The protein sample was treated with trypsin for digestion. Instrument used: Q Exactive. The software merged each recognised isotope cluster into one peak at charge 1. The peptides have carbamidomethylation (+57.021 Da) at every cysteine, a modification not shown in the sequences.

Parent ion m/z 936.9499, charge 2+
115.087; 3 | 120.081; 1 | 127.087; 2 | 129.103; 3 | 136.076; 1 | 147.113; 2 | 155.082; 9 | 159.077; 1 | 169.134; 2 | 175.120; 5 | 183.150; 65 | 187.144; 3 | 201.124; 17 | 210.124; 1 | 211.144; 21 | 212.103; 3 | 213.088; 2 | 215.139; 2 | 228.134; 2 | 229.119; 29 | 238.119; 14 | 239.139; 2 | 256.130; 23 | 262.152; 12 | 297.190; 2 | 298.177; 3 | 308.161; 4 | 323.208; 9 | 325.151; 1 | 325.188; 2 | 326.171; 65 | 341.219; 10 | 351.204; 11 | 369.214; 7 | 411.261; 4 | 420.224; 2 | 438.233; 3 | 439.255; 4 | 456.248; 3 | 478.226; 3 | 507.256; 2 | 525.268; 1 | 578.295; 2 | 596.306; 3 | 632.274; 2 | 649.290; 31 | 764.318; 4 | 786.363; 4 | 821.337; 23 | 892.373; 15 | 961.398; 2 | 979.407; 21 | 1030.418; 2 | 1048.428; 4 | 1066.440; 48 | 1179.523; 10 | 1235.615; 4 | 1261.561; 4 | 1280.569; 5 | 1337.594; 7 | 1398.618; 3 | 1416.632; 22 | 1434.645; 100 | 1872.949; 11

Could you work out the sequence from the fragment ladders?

The uncharged mass of the precursor at m/z 936.9499 (2+) is 1871.885 Da.

The y-ion series, read from the C-terminus, with a start of 19.018 (water plus a proton):
y1 175.120: +156.102 = R
y2 262.152: +87.032 = S
y4 478.226: +216.074 = a gap that could be D + T, or E + S
y6 649.290: +171.064 = a gap that could be G + N
y7 764.318: +115.028 = D
y8 821.337: +57.019 = G
y9 892.373: +71.036 = A
y10 979.407: +87.034 = S
y11 1066.440: +87.033 = S
y12 1179.523: +113.083 = L/I
y13 1280.569: +101.046 = T
y14 1337.594: +57.025 = G
y15 1434.645: +97.051 = P
Remainder from the last y ion to MH+: 438.25 = a stretch of undetermined residues

The b series goes from the N-terminus, and its starting value is a proton (1.007):
b2 229.119: +228.112 = a gap that could be D + L/I, or E + V, or M + P
b3 326.171: +97.052 = P
b4 439.255: +113.084 = L/I

These singly charged ions give only part of the sequence: <gap 228.112>PLPGTLSSAGD<gap 171.064><gap 216.074>SR. Mass does not tell L from I, so L stands for either.

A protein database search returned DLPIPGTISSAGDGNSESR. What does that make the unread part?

228.112 Da is DL, whose residues add up to 228.111.
171.064 Da is GN, whose residues add up to 171.064.
216.074 Da is SE, whose residues add up to 216.075.
The peptide's calculated mass is 1871.886 Da.

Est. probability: 0.99
Peak annotations: 127.087 [int PG-CO], 155.082 [int PG], 159.077 [int GT], 175.120 [y(1)], 183.150 [int LP-CO], 187.144 [int TI-CO], 201.124 [a(2)], 211.144 [int LP], 215.139 [int TI], 229.119 [b(2)], 238.119 [int PGT-H2O], 256.130 [int PGT], 262.152 [y(2)], 298.177 [a(3)], 308.161 [b(3)-H2O], 326.171 [b(3)], 369.214 [int IPGT], 411.261 [a(4)], 439.255 [b(4)], 456.248 [int PGTIS], 478.226 [y(4)], 649.290 [y(6)], 764.318 [y(7)], 821.337 [y(8)], 892.373 [y(9)], 961.398 [y(10)-H2O], 979.407 [y(10)], 1048.428 [y(11)-H2O], 1066.440 [y(11)], 1179.523 [y(12)], 1280.569 [y(13)], 1337.594 [y(14)], 1416.632 [y(15)-H2O], 1434.645 [y(15)]